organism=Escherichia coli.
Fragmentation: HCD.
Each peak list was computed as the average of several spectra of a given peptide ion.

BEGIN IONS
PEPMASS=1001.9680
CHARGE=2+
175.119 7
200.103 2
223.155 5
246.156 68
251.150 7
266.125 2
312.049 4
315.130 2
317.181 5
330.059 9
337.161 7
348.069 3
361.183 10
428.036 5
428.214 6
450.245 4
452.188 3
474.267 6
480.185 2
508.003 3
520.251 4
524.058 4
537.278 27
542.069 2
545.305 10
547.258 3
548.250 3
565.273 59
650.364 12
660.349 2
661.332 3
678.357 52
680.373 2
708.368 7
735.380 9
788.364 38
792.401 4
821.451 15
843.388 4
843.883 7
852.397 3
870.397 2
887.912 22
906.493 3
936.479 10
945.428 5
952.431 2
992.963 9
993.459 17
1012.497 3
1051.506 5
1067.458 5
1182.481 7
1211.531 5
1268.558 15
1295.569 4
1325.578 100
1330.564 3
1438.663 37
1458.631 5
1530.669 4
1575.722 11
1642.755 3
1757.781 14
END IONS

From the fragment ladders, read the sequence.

With a charge of 2+, the precursor at m/z 1001.9680 amounts to 2001.921 Da as a neutral molecule.

Reading from the C-terminal end, the y series starts at water plus a proton (19.018):
y1 175.119: +156.101 = R
y2 246.156: +71.037 = A
y3 361.183: +115.027 = D
y4 474.267: +113.084 = L/I
y5 545.305: +71.038 = A
y6 708.368: +163.063 = Y
y7 821.451: +113.083 = L/I
y8 936.479: +115.028 = D
y9 1051.506: +115.027 = D
y 1211.531: +160.025 = a gap consistent with C + G
y 1268.558: +57.027 = G
y 1325.578: +57.020 = G
y 1438.663: +113.085 = L/I
y 1575.722: +137.059 = H
Interval from the last y ion to the full peptide (MH+): 427.21 = a gap, not read here

Stepping through the b ions from the N-terminus, beginning from a proton (1.007):
b 428.214: +427.207 = a gap, not read here
b 565.273: +137.059 = H
b 678.357: +113.084 = L/I
b 735.380: +57.023 = G
b 792.401: +57.021 = G
b 952.431: +160.030 = a gap consistent with C + G
b 1067.458: +115.027 = D
b 1182.481: +115.023 = D
b 1295.569: +113.088 = L/I
b 1458.631: +163.062 = Y
b 1642.755: +184.124 = a gap consistent with A + L/I
b 1757.781: +115.026 = D
From the final b ion to the full peptide (MH+, water subtracted): 227.14 = a gap consistent with A + R, or L/I + N, or Q + V

So far the sequence reads {427.207}HLGG{160.030}DDLYALDAR, with masses in place of the unread parts. L is written for L/I.

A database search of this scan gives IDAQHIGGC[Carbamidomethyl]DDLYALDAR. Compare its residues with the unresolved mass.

Gap 427.207 -> IDAQ (427.207)
Gap 160.030 -> C[Carbamidomethyl] (160.031)
Its calculated mass is 2001.921 Da, and the precursor gives 2001.921.

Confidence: very high
Peaks accounted for: y1 175.119 | int AQ 200.103 | int HI-CO 223.155 | y2 246.156 | int HI 251.150 | int QH 266.125 | int DAQ 315.130 | int AQH 337.161 | y3 361.183 | b4 428.214 | int AQHI 450.245 | int DAQH 452.188 | y4 474.267 | a5 537.278 | y5 545.305 | b5-H2O 547.258 | b5-NH3 548.250 | b5 565.273 | a6 650.364 | b6-H2O 660.349 | b6-NH3 661.332 | b6 678.357 | y6 708.368 | b7 735.380 | y14(2+) 788.364 | b8 792.401 | y7 821.451 | y15-H2O(2+) 843.388 | y15-NH3(2+) 843.883 | y15(2+) 852.397 | y16(2+) 887.912 | y8 936.479 | y17(2+) 945.428 | b9 952.431 | precursor-H2O(2+) 992.963 | precursor-NH3(2+) 993.459 | y9 1051.506 | b10 1067.458 | b11 1182.481 | y10 1211.531 | y11 1268.558 | b12 1295.569 | y12 1325.578 | y13 1438.663 | b13 1458.631 | y14 1575.722 | b15 1642.755 | b16 1757.781